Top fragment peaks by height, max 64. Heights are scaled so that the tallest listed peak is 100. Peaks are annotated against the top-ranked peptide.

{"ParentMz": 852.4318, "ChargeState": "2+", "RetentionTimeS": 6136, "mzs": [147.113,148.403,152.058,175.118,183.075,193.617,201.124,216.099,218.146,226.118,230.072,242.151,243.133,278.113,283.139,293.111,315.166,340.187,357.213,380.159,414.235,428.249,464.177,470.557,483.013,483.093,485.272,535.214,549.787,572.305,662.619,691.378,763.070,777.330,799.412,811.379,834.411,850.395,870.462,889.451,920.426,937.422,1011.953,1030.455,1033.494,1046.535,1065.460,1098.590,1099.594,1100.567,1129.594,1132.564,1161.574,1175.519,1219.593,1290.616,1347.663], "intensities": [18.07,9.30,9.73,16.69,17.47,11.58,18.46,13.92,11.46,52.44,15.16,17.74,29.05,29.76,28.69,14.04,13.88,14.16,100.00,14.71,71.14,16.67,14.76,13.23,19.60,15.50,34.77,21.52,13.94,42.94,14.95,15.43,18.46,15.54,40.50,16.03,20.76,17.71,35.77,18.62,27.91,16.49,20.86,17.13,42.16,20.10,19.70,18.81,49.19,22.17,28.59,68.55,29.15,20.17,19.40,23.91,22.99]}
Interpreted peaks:
216.099 → int. SAG
226.118 → int. AGP
242.151 → y2-18
243.133 → y2-17
283.139 → int. GPQ
293.111 → b2
315.166 → int. VSAG
340.187 → y3-17
357.213 → y3
414.235 → y4
464.177 → b4
485.272 → y5
572.305 → y6
1033.494 → b10
1132.564 → b11
1219.593 → b12
1347.663 → b14
Plausible peptides: {"YEGNEAGKALVSAGPQL": "very strong"}
Chemical formula: C74H118N20O26
Theoretical neutral mass: 1702.8526 Da
Share of listed intensity explained: 43%
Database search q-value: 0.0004
Taxon: [Clostridium] asparagiforme

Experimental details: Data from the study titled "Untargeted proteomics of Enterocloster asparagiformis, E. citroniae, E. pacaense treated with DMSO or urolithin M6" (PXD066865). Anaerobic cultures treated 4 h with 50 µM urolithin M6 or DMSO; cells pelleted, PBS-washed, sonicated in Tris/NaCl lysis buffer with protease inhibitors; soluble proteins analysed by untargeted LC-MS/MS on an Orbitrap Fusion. The sample: material: cell lysate; treatment: vehicle (DMSO); time: 4 h. Digestion: trypsin. Instrument used: Orbitrap Fusion.